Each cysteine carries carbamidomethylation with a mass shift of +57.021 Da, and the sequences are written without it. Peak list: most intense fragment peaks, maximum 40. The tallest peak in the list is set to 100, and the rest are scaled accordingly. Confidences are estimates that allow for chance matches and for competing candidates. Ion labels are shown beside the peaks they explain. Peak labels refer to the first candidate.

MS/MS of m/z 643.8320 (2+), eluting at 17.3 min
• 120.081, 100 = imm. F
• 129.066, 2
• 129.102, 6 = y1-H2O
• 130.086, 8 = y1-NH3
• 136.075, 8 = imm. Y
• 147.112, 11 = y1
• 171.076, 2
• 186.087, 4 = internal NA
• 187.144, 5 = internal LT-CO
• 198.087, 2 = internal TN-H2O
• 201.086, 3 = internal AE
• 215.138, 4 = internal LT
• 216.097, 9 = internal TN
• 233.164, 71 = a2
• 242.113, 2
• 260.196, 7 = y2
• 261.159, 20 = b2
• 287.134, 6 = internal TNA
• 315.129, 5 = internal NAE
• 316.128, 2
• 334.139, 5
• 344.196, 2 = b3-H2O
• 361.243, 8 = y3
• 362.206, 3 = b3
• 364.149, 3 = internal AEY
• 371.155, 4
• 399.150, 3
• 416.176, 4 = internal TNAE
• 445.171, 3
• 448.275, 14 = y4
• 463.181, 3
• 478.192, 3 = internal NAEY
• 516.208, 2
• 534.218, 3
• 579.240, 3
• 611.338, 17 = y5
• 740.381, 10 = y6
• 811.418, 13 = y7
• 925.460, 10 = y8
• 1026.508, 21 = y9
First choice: FLTNAEYSTIK
Certainty: 99%
Mods: none | Formula: C59H91N13O19 | Monoisotopic mass: 1285.6554 Da | Precursor mass error: -4.6 ppm | Share of listed intensity explained: 92% | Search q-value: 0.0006

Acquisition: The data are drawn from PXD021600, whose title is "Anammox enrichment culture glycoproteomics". Species listed for the study: Candidatus Kuenenia stuttgartensis and Candidatus Brocadia sapporoensis. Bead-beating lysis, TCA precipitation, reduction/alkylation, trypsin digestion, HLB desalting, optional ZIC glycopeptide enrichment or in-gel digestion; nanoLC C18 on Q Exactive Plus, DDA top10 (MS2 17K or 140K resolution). Conditions of this sample: material: enrichment culture biomass. enzyme=trypsin. Fragmentation was done with HCD.